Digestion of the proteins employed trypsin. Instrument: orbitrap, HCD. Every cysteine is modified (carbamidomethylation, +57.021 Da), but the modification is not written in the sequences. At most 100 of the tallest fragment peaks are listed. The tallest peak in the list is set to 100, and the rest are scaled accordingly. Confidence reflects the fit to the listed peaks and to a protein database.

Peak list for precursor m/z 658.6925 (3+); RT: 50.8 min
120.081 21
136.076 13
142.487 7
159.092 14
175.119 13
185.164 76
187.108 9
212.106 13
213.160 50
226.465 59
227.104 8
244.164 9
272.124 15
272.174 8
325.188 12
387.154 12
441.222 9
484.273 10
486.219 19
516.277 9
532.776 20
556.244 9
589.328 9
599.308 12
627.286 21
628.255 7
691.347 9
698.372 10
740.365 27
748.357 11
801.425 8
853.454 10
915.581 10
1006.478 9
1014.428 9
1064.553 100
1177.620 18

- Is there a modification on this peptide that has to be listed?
  No.

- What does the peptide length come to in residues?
  Its length is 18 residues.

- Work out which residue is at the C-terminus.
  Arginine, i.e. R.

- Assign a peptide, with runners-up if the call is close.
  #1 VLVDGVDVLPNLLADEHR 99%

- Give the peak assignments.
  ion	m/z
y1	175.12
a2	185.16
y3-H2O++	212.11
b2	213.16
int VDG	272.12
int LPN	325.19
int DGVD	387.15
y3	441.22
b5	484.27
y9++	532.78
y4	556.24
y10++	589.33
y5	627.29
b7	698.37
y6	740.37
y7	853.45
y9	1064.55
y10	1177.62

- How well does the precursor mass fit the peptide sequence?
  Calculated m/z: 658.6933; error: -1.3 ppm.

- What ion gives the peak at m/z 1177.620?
  The ion y10 gives the peak at m/z 1177.620; it corresponds to the last 10 residues (LPNLLADEHR), charge 1+.